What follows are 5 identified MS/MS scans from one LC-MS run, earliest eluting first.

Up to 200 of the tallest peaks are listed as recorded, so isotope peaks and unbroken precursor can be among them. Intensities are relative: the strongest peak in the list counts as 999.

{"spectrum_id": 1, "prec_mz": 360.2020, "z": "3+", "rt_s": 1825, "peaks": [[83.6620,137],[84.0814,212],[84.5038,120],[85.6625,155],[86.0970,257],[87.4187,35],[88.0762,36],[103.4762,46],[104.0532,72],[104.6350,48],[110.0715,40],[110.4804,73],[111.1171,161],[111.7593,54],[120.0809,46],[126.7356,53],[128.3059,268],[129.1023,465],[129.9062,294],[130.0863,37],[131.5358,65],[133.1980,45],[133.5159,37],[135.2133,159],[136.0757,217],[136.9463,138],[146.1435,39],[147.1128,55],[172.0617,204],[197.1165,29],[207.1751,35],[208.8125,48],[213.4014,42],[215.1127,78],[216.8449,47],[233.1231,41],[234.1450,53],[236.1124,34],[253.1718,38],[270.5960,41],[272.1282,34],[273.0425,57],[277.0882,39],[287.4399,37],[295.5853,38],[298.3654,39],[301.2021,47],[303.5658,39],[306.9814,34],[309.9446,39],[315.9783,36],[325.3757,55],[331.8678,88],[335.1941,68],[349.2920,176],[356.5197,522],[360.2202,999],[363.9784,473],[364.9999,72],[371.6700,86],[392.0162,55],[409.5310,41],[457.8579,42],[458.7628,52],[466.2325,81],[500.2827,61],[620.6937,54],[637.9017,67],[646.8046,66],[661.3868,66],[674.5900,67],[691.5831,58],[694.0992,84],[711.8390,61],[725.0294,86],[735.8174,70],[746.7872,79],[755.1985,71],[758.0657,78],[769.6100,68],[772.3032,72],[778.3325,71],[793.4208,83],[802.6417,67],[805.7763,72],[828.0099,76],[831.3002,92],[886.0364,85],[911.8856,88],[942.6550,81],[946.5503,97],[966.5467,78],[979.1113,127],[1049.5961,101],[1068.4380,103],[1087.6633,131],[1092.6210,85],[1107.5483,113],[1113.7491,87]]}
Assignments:
imm. K-NH3 84.0814
imm. L/I 86.0970
imm. M 104.0532
y1-H2O 129.1023
y1-NH3 130.0863
y1 147.1128
y2 234.1450
y3 335.1941
y4 466.2325
b5 500.2827
Best match: KVNTGLMTSK (0.90)
Molecular formula: C45H83N13O15S
Source protein: CAP-Gly domain-containing linker protein 4 (CLIP4, Q8N3C7)
Measured neutral mass: 1077.584 Da
Order taken from the database: K1-G5

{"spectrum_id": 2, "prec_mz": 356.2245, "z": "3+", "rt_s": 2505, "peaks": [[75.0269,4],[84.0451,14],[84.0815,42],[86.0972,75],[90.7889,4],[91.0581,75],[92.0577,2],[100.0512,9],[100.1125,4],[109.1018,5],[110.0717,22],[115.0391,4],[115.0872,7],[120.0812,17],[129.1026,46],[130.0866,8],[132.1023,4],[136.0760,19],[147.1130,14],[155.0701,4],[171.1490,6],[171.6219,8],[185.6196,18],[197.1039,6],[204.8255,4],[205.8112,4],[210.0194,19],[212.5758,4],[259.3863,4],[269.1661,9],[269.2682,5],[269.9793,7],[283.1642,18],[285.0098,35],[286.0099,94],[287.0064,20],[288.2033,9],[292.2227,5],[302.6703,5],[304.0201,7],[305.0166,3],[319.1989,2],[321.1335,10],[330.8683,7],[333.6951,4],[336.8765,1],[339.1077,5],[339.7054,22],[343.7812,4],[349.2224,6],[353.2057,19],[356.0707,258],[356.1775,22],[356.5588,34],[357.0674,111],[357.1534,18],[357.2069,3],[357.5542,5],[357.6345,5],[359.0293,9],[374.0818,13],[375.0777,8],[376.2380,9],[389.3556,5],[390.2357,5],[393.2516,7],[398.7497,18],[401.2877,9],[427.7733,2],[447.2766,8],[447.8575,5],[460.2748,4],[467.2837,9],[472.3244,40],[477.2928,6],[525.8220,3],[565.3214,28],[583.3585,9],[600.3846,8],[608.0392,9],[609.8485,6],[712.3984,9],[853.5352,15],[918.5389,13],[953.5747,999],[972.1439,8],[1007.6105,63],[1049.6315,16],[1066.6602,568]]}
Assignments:
imm. Q-NH3 84.0451
imm. L/I 86.0972
y1 132.1023
b3++ 185.6196
b2-NH3 197.1039
y2 288.2033
b6++ 333.6951
y6++ 349.2224
b3-NH3 353.2057
b7++ 390.2357
y3 401.2877
b4 467.2837
y4 472.3244
y5-NH3 583.3585
y5 600.3846
y7 853.5352
b8-NH3 918.5389
precursor 1066.6602
Best match: GRRPQALRL (0.90)
Molecular formula: C45H83N19O11
Source protein: Tyrosine-protein phosphatase non-receptor type 23 (PTPN23, Q9H3S7)
Measured neutral mass: 1065.652 Da
Order taken from the database: G1-R2

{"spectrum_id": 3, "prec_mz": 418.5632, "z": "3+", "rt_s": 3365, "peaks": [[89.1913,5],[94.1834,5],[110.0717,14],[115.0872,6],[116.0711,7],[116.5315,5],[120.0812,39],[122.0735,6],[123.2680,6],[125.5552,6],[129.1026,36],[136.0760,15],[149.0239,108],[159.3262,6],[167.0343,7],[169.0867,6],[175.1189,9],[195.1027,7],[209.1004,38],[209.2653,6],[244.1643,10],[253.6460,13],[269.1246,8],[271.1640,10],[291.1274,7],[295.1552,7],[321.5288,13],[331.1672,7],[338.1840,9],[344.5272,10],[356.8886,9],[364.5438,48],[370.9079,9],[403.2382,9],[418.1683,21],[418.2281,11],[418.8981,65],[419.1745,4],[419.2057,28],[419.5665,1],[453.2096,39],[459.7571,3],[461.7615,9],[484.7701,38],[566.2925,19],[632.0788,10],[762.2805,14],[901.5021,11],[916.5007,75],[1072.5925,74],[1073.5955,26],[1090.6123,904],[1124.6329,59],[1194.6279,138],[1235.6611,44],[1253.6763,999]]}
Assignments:
imm. F 120.0812
imm. Y 136.0760
b2-NH3 269.1246
b4++ 271.1640
y2 338.1840
y3 453.2096
y7++ 484.7701
y4 566.2925
b7 916.5007
b8 1072.5925
b8 isotope 1073.5955
y8 1124.6329
precursor 1253.6763
Best match: ERVRFLDRY (0.90)
Molecular formula: C56H88N18O15
Source protein: HLA class II histocompatibility antigen, DRB1 beta chain (HLA-DRB1, P01911)
Measured neutral mass: 1252.668 Da
Order taken from the database: V3-R4

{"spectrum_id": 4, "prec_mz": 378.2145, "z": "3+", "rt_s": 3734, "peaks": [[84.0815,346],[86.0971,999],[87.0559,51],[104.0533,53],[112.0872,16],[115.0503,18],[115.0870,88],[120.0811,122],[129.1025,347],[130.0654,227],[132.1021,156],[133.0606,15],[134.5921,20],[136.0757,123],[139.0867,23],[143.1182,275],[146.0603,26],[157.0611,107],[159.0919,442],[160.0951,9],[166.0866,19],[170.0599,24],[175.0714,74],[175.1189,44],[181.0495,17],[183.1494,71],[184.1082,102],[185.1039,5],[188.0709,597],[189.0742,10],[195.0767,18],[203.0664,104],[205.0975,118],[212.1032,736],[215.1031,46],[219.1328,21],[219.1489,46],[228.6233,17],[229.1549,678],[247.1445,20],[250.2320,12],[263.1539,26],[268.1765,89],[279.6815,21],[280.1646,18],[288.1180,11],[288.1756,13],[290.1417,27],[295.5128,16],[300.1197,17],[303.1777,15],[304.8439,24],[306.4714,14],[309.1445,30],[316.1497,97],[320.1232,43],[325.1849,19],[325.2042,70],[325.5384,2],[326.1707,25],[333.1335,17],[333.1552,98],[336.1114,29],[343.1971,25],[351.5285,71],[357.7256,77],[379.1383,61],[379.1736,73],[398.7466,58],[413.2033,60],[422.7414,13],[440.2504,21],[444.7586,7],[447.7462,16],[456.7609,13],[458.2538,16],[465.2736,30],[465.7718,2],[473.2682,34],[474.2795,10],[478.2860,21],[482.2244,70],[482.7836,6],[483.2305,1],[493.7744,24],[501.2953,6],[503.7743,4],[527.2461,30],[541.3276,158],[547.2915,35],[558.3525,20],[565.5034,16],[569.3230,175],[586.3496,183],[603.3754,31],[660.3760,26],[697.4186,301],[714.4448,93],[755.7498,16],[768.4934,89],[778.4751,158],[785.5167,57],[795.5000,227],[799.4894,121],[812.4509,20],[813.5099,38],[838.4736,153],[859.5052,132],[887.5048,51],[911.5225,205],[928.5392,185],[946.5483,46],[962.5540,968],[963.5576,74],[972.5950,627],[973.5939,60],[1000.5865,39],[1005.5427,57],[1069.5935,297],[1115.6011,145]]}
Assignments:
imm. K-NH3 84.0815
imm. L/I 86.0971
imm. M 104.0533
imm. R-NH3 112.0872
b2-NH3++ 134.5921
imm. W 159.0919
imm. W isotope 160.0951
y1 205.0975
b4-NH3++ 228.6233
b2-NH3 268.1765
y2 320.1232
int KVD 343.1971
b6++ 357.7256
b7-NH3++ 398.7466
int RMGL 458.2538
b4 473.2682
y4 547.2915
a5 558.3525
b5-NH3 569.3230
b5 586.3496
y5 660.3760
b6-NH3 697.4186
b6 714.4448
a7 785.5167
b7-H2O 795.5000
b7 813.5099
b8-NH3 911.5225
b8 928.5392
Best match: KRMGLKVDW (0.99)
Molecular formula: C51H85N15O12S
Source protein: Leucine--tRNA ligase, cytoplasmic (LARS1, Q9P2J5)
Measured neutral mass: 1131.622 Da
Order taken from the database: K1-G4

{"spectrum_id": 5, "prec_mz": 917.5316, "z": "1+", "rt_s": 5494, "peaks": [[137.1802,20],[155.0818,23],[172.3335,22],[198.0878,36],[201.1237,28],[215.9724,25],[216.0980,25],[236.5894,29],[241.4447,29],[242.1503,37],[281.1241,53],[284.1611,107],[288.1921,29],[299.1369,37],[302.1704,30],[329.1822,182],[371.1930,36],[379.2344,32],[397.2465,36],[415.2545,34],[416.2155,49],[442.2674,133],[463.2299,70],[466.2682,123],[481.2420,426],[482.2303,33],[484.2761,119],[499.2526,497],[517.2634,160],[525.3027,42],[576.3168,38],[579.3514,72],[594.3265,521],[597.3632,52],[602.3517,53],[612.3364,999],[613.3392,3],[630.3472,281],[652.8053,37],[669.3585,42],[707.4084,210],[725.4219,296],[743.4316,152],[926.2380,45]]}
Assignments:
int QS-H2O 198.0878
b2 201.1237
int QS 216.0980
int LQ 242.1503
int STI-H2O 284.1611
y3 288.1921
int STI 302.1704
b3 329.1822
int STIL 415.2545
b4 416.2155
b5-H2O 499.2526
b5 517.2634
a6 602.3517
b6-H2O 612.3364
b6-H2O isotope 613.3392
b6 630.3472
b7-H2O 725.4219
b7 743.4316
Best match: SLQSTILGV (0.99)
Molecular formula: C40H72N10O14
Source protein: Lon protease homolog 2, peroxisomal (LONP2, Q86WA8)
Measured neutral mass: 916.524 Da
Order taken from the database: S1-L2, G8-V9

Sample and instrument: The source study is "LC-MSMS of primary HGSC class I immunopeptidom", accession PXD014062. This sample is of Homo sapiens origin. Survey of the MHC class I immunopeptidome of primary high-grade serous ovarian cancer tumors to find tumor-specific antigens, including those from non-exonic and aberrantly expressed sequences. Each tumor was analysed separately, with some tumors injected twice; there are no treatment or control groups. Tumor homogenized in CHAPS lysis buffer; MHC class I peptides immunoprecipitated with W6/32 antibody beads, dried; nano-LC C18 56-min gradient on Q Exactive HF, data-dependent top-20 MS/MS. Recorded for this sample: material: ovarian tumor tissue; clinical group: high-grade serous ovarian carcinoma; extract: MHC class I immunoprecipitated peptides (W6/32). The spectra come from peptides that were not subjected to protease digestion. Mass spectrometer used: Q Exactive HF.